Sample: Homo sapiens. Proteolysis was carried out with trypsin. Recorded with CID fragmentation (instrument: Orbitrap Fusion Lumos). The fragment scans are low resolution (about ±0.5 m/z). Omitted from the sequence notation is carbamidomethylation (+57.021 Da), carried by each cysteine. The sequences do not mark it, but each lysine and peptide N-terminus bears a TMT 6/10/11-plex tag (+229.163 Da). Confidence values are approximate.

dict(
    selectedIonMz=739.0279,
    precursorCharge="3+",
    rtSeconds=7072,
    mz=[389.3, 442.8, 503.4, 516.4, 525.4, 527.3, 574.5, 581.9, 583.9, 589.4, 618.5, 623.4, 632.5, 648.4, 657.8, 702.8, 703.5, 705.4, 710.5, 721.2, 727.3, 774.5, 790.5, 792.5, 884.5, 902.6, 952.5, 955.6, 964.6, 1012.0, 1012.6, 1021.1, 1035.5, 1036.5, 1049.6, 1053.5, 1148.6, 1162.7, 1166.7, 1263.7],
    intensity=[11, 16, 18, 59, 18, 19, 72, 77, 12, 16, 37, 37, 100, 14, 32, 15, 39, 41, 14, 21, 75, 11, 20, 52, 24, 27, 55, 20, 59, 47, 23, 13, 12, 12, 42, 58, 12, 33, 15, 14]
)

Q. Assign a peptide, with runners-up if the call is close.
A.
  ACLPSGSFLTCSSDNTIR [99%]

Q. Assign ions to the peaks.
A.
632.5  b10++
581.9  b9++
574.5  b3
964.6  b16++
1053.5  y9
952.5  y8
792.5  y7
1012.0  b17-H2O++
1049.6  b8
705.4  y6
703.5  b11-H2O++
618.5  y5
623.4  b10-H2O++
1162.7  b9
657.8  y11++
902.6  b7
884.5  b7-H2O
790.5  b13-H2O++
955.6  b16-H2O++
527.3  y9++
503.4  y4
525.4  b8++
1166.7  y10
1263.7  b10
648.4  y11-H2O++
1021.1  b17++
1036.5  y9-NH3
583.9  y10++
1035.5  y9-H2O
1148.6  y10-H2O
774.5  y7-H2O
389.3  y3

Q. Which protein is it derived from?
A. WD repeat-containing protein 62 (WDR62, O43379), residues 421 to 438.

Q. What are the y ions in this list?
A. y3, y4, y5, y6, y7, y8, y9, y10 and y11.

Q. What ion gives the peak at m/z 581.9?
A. m/z 581.9, ion b9++, the first 9 residues (ACLPSGSFL), charge 2+.